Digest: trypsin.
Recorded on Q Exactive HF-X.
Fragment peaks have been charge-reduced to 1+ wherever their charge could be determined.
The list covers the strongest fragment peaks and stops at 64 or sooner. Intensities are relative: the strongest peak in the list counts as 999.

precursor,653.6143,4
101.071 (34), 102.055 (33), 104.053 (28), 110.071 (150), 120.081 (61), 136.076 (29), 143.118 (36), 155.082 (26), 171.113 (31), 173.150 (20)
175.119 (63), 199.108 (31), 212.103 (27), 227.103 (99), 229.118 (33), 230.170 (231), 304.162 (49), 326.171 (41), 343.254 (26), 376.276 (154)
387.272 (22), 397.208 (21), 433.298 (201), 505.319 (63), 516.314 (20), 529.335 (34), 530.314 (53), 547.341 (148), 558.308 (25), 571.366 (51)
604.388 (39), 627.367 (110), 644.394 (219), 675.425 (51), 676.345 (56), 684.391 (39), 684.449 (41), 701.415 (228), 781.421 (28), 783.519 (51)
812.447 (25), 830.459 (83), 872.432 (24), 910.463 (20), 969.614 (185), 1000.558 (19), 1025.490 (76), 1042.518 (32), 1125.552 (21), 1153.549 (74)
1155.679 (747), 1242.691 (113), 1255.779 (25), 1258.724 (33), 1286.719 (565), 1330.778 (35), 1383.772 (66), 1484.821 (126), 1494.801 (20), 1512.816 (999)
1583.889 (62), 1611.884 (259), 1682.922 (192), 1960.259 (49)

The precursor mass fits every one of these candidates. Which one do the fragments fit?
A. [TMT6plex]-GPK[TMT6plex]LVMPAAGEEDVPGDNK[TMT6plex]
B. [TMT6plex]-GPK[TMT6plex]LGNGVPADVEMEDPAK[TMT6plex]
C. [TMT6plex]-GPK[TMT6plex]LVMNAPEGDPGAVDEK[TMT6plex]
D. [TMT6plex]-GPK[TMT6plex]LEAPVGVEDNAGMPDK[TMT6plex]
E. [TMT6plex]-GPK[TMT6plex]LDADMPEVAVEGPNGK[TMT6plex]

Candidate E, [TMT6plex]-GPK[TMT6plex]LDADMPEVAVEGPNGK[TMT6plex]. b and y ions matched to peaks: 1 for A, 2 for B, 2 for C, 1 for D and 14 for E.

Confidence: 0.99
Fragment matches: 1512.82 is b10 | 1155.68 is b7 | 1286.72 is b8 | 1611.88 is b11 | 230.17 is whole tag | 701.42 is y5 | 644.39 is y4 | 433.30 is y2 | 1682.92 is b12 | 969.61 is b5 | 376.28 is y1 | 547.34 is y3 | 1484.82 is a10 | 627.37 is y4-NH3 | 227.10 is int PE | 830.46 is y6 | 1383.77 is b9 | 1583.89 is a11 | 530.31 is y3-NH3 | 326.17 is int PEV | 684.39 is y5-NH3 | 143.12 is int VA-CO | 1258.72 is a8 | 102.06 is imm. E | 229.12 is int LD | 171.11 is int VA | 199.11 is int PE-CO | 104.05 is imm. M | 212.10 is int PN | 155.08 is int GP | 812.45 is y6-H2O | 397.21 is int PEVA | 1494.80 is b10-H2O | 1000.56 is y8